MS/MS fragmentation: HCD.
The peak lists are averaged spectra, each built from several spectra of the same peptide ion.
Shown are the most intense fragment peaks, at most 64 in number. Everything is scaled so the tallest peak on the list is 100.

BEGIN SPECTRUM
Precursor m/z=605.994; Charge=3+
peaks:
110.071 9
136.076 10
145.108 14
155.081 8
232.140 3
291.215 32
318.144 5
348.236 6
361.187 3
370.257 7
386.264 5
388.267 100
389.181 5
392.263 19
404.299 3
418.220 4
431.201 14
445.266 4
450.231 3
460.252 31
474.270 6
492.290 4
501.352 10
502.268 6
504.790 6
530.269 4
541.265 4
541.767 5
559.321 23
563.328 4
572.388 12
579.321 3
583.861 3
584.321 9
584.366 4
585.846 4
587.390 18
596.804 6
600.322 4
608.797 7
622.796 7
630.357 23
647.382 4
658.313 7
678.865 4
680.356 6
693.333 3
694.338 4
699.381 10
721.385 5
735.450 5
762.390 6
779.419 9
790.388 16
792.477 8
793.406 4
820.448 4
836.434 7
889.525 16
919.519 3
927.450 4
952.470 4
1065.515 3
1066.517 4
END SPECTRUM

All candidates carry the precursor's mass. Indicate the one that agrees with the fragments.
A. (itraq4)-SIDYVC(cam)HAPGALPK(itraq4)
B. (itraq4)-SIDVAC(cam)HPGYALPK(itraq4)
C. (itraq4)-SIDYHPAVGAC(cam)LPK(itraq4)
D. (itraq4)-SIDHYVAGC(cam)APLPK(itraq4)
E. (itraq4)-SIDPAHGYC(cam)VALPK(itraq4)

B, namely (itraq4)-SIDVAC(cam)HPGYALPK(itraq4).

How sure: confident, 99%
Annotated peaks:
ion	m/z
y1	291.215
y2	388.267
y3	501.352
y4	572.388
y5	735.450
y6	792.477
y7	889.525
y7++	445.266
y11++	678.865
b1	232.140
b3	460.252
b4	559.321
b5	630.357
b6	790.388
b7	927.450
b9++	541.265
b10++	622.796
b11++	658.313
y2-H2O	370.257
a6	762.390
p-NH3+++	600.322
internal-PG	155.081
internal-PGY	318.144
internal-PGYA	389.181
internal-PGYAL	502.268
immonium H	110.071
immonium Y	136.076
tag ion	145.108
b9++ isotope	541.767